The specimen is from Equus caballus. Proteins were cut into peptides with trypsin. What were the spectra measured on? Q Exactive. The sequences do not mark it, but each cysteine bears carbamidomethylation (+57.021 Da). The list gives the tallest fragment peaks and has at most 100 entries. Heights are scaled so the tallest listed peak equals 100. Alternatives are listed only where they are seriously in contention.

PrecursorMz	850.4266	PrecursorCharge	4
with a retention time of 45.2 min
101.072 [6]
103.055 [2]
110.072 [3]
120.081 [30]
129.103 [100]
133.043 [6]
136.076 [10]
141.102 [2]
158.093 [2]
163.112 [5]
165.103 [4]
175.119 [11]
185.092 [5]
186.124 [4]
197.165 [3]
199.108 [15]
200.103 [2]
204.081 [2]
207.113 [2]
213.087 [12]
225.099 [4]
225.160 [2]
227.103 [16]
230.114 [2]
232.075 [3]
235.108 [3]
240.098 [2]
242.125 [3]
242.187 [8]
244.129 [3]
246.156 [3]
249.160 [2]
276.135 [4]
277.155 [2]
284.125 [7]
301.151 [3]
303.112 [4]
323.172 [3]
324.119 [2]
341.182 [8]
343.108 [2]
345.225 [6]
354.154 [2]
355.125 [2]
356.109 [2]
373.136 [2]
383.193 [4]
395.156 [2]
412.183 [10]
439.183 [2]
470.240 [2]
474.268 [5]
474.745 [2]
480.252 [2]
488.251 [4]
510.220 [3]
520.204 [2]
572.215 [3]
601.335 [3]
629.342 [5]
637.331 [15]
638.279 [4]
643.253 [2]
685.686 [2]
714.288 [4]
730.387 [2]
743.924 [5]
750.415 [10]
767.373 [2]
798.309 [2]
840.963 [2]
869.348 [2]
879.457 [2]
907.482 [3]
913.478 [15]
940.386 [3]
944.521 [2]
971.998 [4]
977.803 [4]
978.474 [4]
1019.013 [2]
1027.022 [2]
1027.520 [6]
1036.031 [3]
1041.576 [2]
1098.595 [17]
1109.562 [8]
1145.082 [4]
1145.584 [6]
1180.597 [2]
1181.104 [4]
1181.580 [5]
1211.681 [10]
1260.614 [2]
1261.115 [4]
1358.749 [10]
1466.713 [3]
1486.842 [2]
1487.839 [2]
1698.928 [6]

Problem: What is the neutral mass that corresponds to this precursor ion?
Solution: By the relation M = (m/z − 1.00728) × 4, M is 3397.677 Da.

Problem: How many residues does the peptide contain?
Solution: It contains 29 residues.

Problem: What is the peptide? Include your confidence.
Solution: LKPEPDAQCAAFQEDPDKFLGKYLYEVAR - almost certain

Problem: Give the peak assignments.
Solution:
* 101.072 = imm. Q
* 120.081 = imm. F
* 133.043 = imm. C(cam)
* 136.076 = imm. Y
* 158.093 = y1-NH3
* 175.119 = y1
* 225.160 = b2-NH3
* 242.187 = b2
* 246.156 = y2
* 284.125 = internal PDA
* 303.112 = internal CAA
* 341.182 = internal PDK
* 345.225 = y3
* 355.125 = internal QED-H2O
* 373.136 = internal QED
* 412.183 = internal PDAQ
* 439.183 = internal PEPD
* 474.268 = y4
* 488.251 = internal PDKF
* 510.220 = internal PEPDA
* 520.204 = internal FQED
* 572.215 = internal PDAQC
* 601.335 = internal PDKFL
* 637.331 = y5
* 638.279 = internal PEPDAQ
* 643.253 = internal PDAQCA
* 743.924 = y12 2+
* 750.415 = y6
* 840.963 = y14-H2O 2+
* 879.457 = b8
* 907.482 = y15 2+
* 913.478 = y7
* 971.998 = y16 2+
* 977.803 = y25 3+
* 1027.022 = y17-H2O 2+
* 1027.520 = y17-NH3 2+
* 1036.031 = y17 2+
* 1041.576 = y8
* 1098.595 = y9
* 1109.562 = y18 2+
* 1145.082 = y19 2+
* 1145.584 = y19 2+ 13C
* 1180.597 = y20 2+
* 1181.104 = y20 2+ 13C
* 1211.681 = y10
* 1260.614 = y21 2+
* 1261.115 = y21 2+ 13C
* 1358.749 = y11
* 1486.842 = y12
* 1487.839 = y12 13C
* 1698.928 = y14

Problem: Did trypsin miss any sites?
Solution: Missed cleavage count: 2; located after K18 and K22.

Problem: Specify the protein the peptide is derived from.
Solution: Albumin (ALB, P35747), residues 139 to 167.